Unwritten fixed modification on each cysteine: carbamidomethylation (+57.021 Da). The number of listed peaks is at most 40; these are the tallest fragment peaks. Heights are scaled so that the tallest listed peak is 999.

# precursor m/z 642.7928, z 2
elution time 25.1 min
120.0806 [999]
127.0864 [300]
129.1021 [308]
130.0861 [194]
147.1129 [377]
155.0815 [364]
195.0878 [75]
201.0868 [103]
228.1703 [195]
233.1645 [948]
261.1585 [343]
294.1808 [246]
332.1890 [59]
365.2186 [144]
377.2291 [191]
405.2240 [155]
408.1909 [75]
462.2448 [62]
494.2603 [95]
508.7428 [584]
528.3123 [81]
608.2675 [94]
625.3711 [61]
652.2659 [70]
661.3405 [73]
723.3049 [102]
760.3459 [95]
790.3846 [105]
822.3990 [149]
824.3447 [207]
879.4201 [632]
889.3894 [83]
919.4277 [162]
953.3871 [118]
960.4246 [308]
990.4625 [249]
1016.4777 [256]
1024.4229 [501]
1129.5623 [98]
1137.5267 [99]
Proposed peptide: FIAESEAEM[Oxidation]NK - high
PTMs: oxidation on M9 | Formula: C54H85N13O21S | Theoretical neutral mass: 1283.5704 Da | Precursor error: +0.5 ppm | Explained intensity: 52% | Cleavages seen: 8 of 10 | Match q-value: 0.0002 | Precursor neutral mass: 1283.571 Da | Residues whose order the peaks leave open: S5-E6, A7-E8
Fragment matches: y_1+ 147.11, y_3+ 408.19, y_5+ 608.27, y_7+ 824.34, y_8+ 953.39, y_10+ 1137.53, b_2+ 261.16, b_9+ 1024.42, y_1-H2O+ 129.10, y_1-NH3+ 130.09, y_7-CH4SO+ 760.35, y_8-CH4SO+ 889.39, y_9-CH4SO+ 960.42, a_2+ 233.16, internal AE 201.09, imm. F 120.08
Probable second peptide in the scan: GPLHGGAAEEAFK [z=2] - b_2+ 155.08, y_2+ 294.18, y_3+ 365.22, b_4+ 405.22, b_5+ 462.24, y_4+ 494.26, b_8+ 661.34, b_9+ 790.38, y_8+ 822.40, y_9+ 879.42, b_10+ 919.43, b_11+ 990.46, y_10+ 1016.48, y_11+ 1129.56

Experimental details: The protease used was trypsin. Acquisition details: instrument Orbitrap Exploris 480, fragmentation HCD.